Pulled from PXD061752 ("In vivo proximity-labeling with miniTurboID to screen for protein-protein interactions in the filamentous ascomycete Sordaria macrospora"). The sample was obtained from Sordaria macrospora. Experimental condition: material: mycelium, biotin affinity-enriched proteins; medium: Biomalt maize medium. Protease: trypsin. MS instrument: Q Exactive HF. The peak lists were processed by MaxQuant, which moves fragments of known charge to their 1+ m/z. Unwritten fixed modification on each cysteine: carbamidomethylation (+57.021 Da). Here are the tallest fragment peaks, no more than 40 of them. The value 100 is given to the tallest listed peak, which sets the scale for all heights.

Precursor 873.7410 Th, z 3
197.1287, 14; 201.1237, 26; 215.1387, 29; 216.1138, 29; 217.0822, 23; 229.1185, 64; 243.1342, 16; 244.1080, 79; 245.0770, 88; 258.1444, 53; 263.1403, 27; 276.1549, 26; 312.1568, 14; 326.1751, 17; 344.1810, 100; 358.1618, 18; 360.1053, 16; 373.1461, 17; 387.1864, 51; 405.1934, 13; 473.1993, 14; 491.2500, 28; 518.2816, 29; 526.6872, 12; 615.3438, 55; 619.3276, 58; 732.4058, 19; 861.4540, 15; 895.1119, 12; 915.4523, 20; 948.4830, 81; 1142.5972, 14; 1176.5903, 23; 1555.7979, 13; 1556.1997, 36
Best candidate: GWEGADEDLIDELDLSELTLEEK, 90%
Mods: none
Calculated mass: 2618.2123 Da
Explained intensity: 76%
Backbone bonds with an ion: 10 of 22
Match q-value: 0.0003
Taxon: Sordaria macrospora
Measured neutral mass: 2618.201 Da
Labelled peaks:
276.1549 → y2
405.1934 → y3
518.2816 → y4
619.3276 → y5
732.4058 → y6
861.4540 → y7
948.4830 → y8
1176.5903 → y10
244.1080 → b2
373.1461 → b3
258.1444 → y2-H2O
387.1864 → y3-H2O
216.1138 → a2
197.1287 → int LT-H2O
201.1237 → int LS
215.1387 → int LT
217.0822 → int SE
229.1185 → int DL
243.1342 → int EL
245.0770 → int DE
344.1810 → int ELT
358.1618 → int EDL